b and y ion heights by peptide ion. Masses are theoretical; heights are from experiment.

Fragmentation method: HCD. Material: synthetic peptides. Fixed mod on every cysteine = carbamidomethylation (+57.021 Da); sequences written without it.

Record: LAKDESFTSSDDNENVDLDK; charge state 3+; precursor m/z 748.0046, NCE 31
147.113: 45 (y1)
185.128: 22 (b2)
262.140: 68 (y2)
375.224: 33 (y3)
428.250: 10 (b4)
446.724: 10 (b8^2)
490.240: 100 (b9^2)
490.251: 100 (y4)
557.293: 10 (b5)
589.319: 34 (y5)
644.325: 25 (b6)
703.362: 63 (y6)
791.393: 44 (b7)
832.405: 33 (y7)
892.441: 19 (b8)
946.448: 28 (y8)
979.473: 16 (b9)
1061.475: 24 (y9)
1176.501: 37 (y10)

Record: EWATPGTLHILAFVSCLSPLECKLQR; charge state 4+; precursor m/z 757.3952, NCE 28
175.119: 2 (y1)
303.178: 1 (y2)
316.129: 9 (b2)
352.697: 1 (y5^2)
387.166: 3 (b3)
416.262: 2 (y3)
488.214: 3 (b4)
497.587: 1 (y12^3)
522.287: 12 (y8^2)
530.609: 1 (y13^3)
544.357: 1 (y4)
565.803: 8 (y9^2)
622.345: 4 (y10^2)
702.360: 4 (y11^2)
704.387: 2 (y5)
724.387: 3 (y18^3)
745.876: 14 (y12^2)
762.082: 1 (y19^3)
795.411: 6 (y13^2)
795.764: 1 (y20^3)
814.771: 4 (y21^3)
833.430: 2 (y6)
847.122: 100 (y22^3)
868.945: 6 (y14^2)
880.805: 15 (y23^3)
904.484: 21 (y24^3)
946.514: 1 (y7)
961.005: 7 (y16^2)
1017.547: 4 (y17^2)
1043.567: 10 (y8)
1086.077: 3 (y18^2)
1130.599: 5 (y9)
1142.619: 1 (y19^2)
1221.653: 1 (y21^2)
1243.683: 1 (y10)
1270.180: 2 (y22^2)
1403.713: 1 (y11)
1490.745: 1 (y12)

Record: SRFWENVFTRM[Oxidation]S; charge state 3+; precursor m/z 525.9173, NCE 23
106.050: 4 (y1)
244.140: 1 (b2)
253.085: 2 (y2)
255.621: 2 (y4^2)
289.148: 1 (b4^2)
329.155: 27 (y5^2)
353.669: 5 (b5^2)
378.689: 4 (y6^2)
391.209: 1 (b3)
409.186: 7 (y3)
410.690: 24 (b6^2)
435.711: 2 (y7^2)
460.225: 30 (b7^2)
510.234: 56 (y4)
533.759: 2 (b8^2)
577.288: 9 (b4)
657.302: 100 (y5)
662.333: 3 (b10^2)
666.806: 1 (y10^2)
706.331: 14 (b5)
735.851: 2 (b11^2)
756.371: 8 (y6)
820.374: 48 (b6)
870.414: 4 (y7)
919.442: 22 (b7)

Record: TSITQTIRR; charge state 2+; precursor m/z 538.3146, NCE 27
175.119: 100 (y1)
189.087: 21 (b2)
302.171: 11 (b3)
337.209: 9 (y5^2)
387.733: 12 (y6^2)
444.275: 34 (y7^2)
487.791: 17 (y8^2)
673.410: 15 (y5)
774.458: 16 (y6)
901.510: 85 (b8)